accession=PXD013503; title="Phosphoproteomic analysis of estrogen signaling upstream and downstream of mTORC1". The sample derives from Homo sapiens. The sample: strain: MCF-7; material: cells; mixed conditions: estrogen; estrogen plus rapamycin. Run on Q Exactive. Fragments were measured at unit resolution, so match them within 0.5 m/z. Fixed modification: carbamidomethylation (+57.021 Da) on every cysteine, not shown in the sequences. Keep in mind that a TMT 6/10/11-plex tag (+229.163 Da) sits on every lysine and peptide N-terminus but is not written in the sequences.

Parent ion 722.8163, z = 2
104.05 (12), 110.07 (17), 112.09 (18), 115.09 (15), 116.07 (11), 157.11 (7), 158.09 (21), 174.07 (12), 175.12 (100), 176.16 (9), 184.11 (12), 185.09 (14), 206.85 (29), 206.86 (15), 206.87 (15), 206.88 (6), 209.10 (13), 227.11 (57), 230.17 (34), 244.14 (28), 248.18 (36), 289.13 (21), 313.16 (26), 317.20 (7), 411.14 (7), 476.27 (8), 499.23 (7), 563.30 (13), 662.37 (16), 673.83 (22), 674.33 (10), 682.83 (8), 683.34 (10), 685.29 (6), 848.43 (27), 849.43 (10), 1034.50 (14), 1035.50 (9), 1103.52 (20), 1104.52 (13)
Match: T[+79.9663]GEERSGDER
Reliability: secure, 99%
Other possibilities: none in contention
PTMs: phosphorylation on T1; Theoretical neutral mass: 1443.6194 Da; Precursor mass error: -0.9 ppm; Neutral mass: 1443.618 Da; Stretches of unproven order: G2-E3, E4-R5, G7-E9
Peak annotations: {"157.11": "y1-H2O", "158.09": "y1-NH3", "175.12": "y1", "411.14": "b1", "476.27": "y4", "499.23": "b3-H3PO4", "563.30": "y5", "673.83": "p-H3PO4²⁺", "848.43": "y7", "849.43": "y7 M+1", "1034.50": "y9", "1035.50": "y9 M+1"}